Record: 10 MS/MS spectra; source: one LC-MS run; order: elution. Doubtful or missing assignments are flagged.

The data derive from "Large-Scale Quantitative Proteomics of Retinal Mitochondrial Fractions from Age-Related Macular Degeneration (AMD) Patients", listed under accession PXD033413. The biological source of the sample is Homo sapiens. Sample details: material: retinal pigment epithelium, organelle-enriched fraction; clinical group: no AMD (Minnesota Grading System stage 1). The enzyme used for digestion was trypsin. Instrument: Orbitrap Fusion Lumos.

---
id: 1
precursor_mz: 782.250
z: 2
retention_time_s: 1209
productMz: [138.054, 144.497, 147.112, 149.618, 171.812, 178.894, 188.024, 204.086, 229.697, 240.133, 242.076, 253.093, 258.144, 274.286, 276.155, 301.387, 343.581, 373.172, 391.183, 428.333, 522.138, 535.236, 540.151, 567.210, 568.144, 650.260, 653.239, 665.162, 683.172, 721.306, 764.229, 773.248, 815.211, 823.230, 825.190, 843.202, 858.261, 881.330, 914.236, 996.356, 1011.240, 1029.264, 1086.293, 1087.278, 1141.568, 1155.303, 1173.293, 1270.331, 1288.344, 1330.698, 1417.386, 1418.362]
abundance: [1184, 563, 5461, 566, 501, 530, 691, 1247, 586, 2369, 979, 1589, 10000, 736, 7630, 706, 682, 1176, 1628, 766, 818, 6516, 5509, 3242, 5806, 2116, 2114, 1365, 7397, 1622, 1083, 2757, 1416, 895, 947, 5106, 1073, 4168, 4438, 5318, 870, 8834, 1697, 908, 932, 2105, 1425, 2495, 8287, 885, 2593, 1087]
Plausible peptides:
1. C(pyrocam)DGDHDC(cam)ADGSDEK 75%
What each peak is:
y1 147.11
internal DH 253.09
y2-H2O 258.14
y2 276.16
y3-H2O 373.17
y3 391.18
y5 535.24
a5 540.15
y10++ 567.21
b5 568.14
y6 650.26
y12++ 653.24
b6-H2O 665.16
b6 683.17
precursor-H2O++ 773.25
a7 815.21
b7-H2O 825.19
b7 843.20
y8 881.33
b8 914.24
y9 996.36
b9 1029.26
b10 1086.29
b11-H2O 1155.30
b12-H2O 1270.33
b12 1288.34
b13 1417.39

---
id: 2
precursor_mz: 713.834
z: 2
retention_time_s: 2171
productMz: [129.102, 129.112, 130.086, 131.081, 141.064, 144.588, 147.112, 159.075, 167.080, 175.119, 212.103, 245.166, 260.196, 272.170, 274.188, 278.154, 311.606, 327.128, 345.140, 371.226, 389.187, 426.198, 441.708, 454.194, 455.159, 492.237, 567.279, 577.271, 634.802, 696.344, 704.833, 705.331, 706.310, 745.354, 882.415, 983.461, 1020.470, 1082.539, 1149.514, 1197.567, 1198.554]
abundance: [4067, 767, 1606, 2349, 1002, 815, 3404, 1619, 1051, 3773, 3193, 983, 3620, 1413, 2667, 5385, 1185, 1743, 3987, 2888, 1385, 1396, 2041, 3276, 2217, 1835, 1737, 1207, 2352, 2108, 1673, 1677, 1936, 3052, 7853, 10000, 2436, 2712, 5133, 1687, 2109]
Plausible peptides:
1. GTADVTHD(-h2o)LQEMK 80%
2. GTADVTHDLQE(-h2o)MK 5%
Same sequence; the site is what is uncertain.
Organism: Homo sapiens
What each peak is for the leading candidate:
y1-H2O 129.10
y1-NH3 130.09
a2 131.08
b2-H2O 141.06
y1 147.11
b2 159.08
b3-H2O 212.10
y2 278.15
b4-H2O 327.13
b4 345.14
y3-H2O 389.19
b5-H2O 426.20
y7++ 441.71
y8++ 492.24
y11++ 634.80
precursor-H2O++ 704.83
precursor-NH3++ 705.33
y6 745.35
y7 882.42
y8 983.46
b10 1020.47
y9 1082.54
b11 1149.51
y10 1197.57

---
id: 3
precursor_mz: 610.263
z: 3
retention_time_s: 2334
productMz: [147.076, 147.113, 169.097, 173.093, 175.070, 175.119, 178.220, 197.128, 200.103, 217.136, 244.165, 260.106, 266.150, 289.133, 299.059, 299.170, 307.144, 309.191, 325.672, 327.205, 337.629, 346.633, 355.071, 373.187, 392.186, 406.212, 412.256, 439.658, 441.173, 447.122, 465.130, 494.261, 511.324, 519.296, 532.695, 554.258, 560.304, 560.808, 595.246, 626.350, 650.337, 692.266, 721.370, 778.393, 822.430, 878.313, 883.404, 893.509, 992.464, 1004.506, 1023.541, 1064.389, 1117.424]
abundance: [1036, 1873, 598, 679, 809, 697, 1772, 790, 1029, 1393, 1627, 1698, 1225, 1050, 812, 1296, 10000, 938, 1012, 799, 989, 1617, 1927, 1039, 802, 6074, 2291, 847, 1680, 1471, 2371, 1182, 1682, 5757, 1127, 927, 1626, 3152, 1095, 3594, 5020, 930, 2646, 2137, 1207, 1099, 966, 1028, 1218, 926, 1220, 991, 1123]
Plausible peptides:
1. SSEHINEGETAMLVC(cam)K with an aluminium ion in place of three protons (+23.958 Da); the site is not settled 90%
Organism: Homo sapiens
What each peak is:
a2 147.08
y1 147.11
internal TA 173.09
b2 175.07
internal VC(cam) 260.11
y2-H2O 289.13
y2 307.14
y5++ 325.67
b6-H2O++ 337.63
b6++ 346.63
y3 406.21
b4-H2O 447.12
b4 465.13
y4 519.30
y5 650.34
y6 721.37

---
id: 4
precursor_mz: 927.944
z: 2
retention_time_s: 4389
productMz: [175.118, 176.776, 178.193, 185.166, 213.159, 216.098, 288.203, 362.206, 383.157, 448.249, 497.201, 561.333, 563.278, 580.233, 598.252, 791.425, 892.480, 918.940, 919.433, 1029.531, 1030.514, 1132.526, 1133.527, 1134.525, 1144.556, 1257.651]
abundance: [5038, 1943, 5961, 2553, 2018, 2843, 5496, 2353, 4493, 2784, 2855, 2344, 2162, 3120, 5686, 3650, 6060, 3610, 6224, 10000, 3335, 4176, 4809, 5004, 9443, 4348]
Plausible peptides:
1. DN(-nh3)GLNTLDHTTEISVSR 60%
2. DNGLN(-nh3)TLDHTTEISVSR 10%
Same sequence; the site is what is uncertain.
What each peak is for the leading candidate:
y1 175.12
internal NT 216.10
b4 383.16
y4 448.25
b5 497.20
y5 561.33
b6-H2O 580.23
b6 598.25
y7 791.43
y8 892.48
precursor-H2O++ 918.94
precursor-NH3++ 919.43
y9 1029.53
y10 1144.56
y11 1257.65

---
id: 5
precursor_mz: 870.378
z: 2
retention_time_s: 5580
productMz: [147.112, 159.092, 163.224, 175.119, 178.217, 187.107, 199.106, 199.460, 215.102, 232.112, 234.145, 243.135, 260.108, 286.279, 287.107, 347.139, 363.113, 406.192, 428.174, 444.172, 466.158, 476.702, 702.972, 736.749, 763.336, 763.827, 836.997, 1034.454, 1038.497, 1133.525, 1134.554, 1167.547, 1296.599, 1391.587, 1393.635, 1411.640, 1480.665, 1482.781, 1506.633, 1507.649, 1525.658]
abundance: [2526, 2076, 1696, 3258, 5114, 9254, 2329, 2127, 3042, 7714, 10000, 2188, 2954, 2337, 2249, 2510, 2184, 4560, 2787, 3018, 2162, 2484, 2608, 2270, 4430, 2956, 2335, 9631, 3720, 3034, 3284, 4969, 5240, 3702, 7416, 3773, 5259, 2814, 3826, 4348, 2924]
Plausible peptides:
1. DVNDYVSYAWVGDSK + a sodium ion in place of a proton (+21.982 Da) (site open) 90%
Organism: Homo sapiens
What each peak is:
y1 147.11
W immonium 159.09
a2 187.11
b2 215.10
y2 234.15
y4 428.17
b4 444.17
y13++ 763.34
y9 1034.45
y10 1133.53
y11 1296.60
y12 1411.64
b13 1506.63
y13-H2O 1507.65
y13 1525.66

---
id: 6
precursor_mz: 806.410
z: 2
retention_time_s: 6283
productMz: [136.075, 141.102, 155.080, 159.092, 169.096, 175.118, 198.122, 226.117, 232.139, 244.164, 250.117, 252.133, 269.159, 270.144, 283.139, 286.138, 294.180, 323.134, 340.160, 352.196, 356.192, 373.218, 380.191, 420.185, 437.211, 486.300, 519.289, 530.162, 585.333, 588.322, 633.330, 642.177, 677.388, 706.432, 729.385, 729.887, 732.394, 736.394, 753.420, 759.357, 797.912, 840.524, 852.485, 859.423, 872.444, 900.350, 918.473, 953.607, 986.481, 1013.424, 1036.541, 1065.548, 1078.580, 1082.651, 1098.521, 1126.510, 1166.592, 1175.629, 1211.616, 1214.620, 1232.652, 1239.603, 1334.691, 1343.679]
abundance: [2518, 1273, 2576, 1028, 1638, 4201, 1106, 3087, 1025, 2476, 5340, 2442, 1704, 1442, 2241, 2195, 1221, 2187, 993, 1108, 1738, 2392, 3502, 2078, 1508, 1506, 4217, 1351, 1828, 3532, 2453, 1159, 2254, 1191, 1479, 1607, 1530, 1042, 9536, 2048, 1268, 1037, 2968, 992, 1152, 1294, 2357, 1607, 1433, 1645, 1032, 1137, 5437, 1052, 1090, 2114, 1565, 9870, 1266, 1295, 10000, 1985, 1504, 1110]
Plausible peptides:
1. C(pyrocam)DRDEIQLILPTR 75%
What each peak is:
y1 175.12
y3-NH3 356.19
y3 373.22
y4 486.30
b4 530.16
b5-NH3 642.18
y11++ 677.39
y7 840.52
b7 900.35
y8 953.61
b8 1013.42
y9 1082.65
a9 1098.52
b9 1126.51
b10 1239.60

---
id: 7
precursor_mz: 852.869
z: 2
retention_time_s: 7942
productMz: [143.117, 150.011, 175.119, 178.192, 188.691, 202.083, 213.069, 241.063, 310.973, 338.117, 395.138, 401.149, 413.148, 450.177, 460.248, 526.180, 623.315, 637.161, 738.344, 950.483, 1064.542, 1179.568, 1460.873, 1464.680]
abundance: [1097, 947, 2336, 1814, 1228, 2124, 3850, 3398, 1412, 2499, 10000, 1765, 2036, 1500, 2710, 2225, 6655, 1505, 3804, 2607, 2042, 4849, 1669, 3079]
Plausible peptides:
1. C(pyrocam)PPGMDNVLDYGLDR 75%
What each peak is:
y1 175.12
a2 213.07
b2 241.06
b3 338.12
b4 395.14
internal PGMD 401.15
y4 460.25
b5 526.18
y5 623.32
y6 738.34
y8 950.48
y9 1064.54
y10 1179.57
y13 1464.68

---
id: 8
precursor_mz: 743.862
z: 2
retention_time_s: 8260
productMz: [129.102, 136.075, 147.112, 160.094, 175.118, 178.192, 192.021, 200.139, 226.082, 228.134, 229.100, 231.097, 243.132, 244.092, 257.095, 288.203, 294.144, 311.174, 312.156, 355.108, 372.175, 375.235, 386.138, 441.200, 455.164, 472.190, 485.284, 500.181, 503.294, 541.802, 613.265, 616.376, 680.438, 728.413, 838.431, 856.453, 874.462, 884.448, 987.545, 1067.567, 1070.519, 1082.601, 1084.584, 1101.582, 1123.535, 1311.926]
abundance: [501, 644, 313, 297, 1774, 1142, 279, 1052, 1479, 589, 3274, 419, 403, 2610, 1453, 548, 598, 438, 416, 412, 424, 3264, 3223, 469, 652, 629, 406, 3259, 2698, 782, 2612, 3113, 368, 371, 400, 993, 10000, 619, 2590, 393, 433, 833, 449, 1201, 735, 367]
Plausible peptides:
1. C(pyrocam)IENLEELQSLR 75%
What each peak is:
y1 175.12
internal NL-CO 200.14
internal EN-H2O 226.08
internal NL 228.13
a2 229.10
internal IE 243.13
internal EN 244.09
b2 257.10
y2 288.20
internal LEE 372.18
y3 375.24
b3 386.14
y4-H2O 485.28
b4 500.18
y4 503.29
b5 613.27
y5 616.38
y7-H2O 856.45
y7 874.46
y8 987.55
y9 1101.58

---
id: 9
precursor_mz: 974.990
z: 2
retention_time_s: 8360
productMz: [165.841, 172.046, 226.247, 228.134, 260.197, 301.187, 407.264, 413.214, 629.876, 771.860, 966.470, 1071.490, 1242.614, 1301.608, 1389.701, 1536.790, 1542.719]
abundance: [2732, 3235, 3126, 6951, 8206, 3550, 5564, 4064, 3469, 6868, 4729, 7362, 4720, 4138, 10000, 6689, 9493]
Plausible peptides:
1. INNAFFLNDQTLEFLK + a sodium ion in place of a proton (+21.982 Da) (site open) 40%
What each peak is:
b2 228.13
y2 260.20
y3 407.26
b4 413.21
precursor-NH3++ 966.47
b9 1071.49
y11 1389.70
y12 1536.79
b13 1542.72

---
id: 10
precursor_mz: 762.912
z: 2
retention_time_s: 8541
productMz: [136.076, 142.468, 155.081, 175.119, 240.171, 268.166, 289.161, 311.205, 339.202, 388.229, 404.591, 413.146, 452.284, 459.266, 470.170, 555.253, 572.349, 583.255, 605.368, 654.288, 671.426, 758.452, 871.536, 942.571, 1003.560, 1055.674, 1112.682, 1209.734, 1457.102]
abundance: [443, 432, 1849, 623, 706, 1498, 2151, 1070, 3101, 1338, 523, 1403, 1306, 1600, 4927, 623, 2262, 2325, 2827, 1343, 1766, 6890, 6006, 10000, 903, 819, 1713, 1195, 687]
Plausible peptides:
1. C(pyrocam)TAPGLALSVLAVGGR 70%
What each peak is:
internal PG 155.08
y1 175.12
internal PGL 268.17
y3 289.16
internal APGL 339.20
y4 388.23
b4 413.15
internal PGLAL 452.28
y5 459.27
b5 470.17
y6 572.35
b6 583.26
y13++ 605.37
b7 654.29
y7 671.43
y8 758.45
y9 871.54
y10 942.57
y12 1112.68
y13 1209.73